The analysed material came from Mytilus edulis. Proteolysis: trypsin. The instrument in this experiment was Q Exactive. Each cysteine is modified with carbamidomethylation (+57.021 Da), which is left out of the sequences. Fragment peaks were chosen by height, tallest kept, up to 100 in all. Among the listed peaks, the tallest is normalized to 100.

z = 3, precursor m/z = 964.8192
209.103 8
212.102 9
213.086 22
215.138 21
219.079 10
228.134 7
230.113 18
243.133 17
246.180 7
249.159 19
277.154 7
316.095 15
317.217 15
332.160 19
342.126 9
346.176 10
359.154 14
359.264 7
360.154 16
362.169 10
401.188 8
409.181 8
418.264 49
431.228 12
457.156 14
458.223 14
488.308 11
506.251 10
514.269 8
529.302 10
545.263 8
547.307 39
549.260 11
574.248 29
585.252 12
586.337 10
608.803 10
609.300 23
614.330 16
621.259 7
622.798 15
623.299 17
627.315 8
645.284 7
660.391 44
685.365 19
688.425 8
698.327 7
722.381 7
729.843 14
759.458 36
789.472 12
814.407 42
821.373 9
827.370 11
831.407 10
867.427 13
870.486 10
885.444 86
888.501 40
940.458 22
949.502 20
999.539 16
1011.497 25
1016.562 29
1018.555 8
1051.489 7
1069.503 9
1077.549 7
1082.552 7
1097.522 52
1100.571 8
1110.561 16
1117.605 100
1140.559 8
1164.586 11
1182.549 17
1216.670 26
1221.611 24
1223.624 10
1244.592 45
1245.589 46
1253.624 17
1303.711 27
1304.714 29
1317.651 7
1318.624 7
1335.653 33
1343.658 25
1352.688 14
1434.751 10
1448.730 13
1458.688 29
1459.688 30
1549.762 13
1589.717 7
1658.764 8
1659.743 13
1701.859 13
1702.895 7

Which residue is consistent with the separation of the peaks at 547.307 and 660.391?
The separation is 113.084, consistent with leucine or isoleucine (L/I) at residue mass 113.084.

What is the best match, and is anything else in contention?
YLSIHAEAPDFVDMSVTQEVLETGIK - 0.99

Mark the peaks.
int(HA) (209.10), int(TQ-H2O) (212.10), int(PD) (213.09), int(LE-CO) (215.14), int(MS) (219.08), int(TQ) (230.11), int(LE) (243.13), a2 (249.16), b2 (277.15), y3 (317.22), b3-H2O (346.18), int(TQE) (359.15), int(PDF) (360.15), int(DFV) (362.17), int(HAEA) (409.18), y4 (418.26), int(VTQE) (458.22), y5-H2O (529.30), y5 (547.31), b10++ (549.26), int(PDFVD) (574.25), a5 (586.34), b5 (614.33), b11++ (622.80), b11++ M+1 (623.30), y6 (660.39), b6 (685.37), b13++ (729.84), y7 (759.46), b7 (814.41), b8-H2O (867.43), y8-H2O (870.49), b8 (885.44), y8 (888.50), y9-NH3 (999.54), y9 (1016.56), b10 (1097.52), y10-NH3 (1100.57), y10 (1117.61), y11 (1216.67), b11 (1244.59), b11 M+1 (1245.59), y12 (1303.71), y12 M+1 (1304.71), b12 (1343.66), y13 (1434.75), b13 (1458.69), b13 M+1 (1459.69), y14 (1549.76), b14 (1589.72)

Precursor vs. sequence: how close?
The calculated m/z comes out at 964.8160, for an error of +3.3 ppm.

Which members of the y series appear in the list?
y3, y4, y5, y6, y7, y8, y9, y10, y11, y12, y13 and y14.

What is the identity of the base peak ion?
That's y10 at m/z 1117.605, in other words the last 10 residues (TQEVLETGIK), charge 1+.

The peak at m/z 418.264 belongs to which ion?
The m/z 418.264 peak is y4, meaning the last 4 residues (TGIK), charge 1+.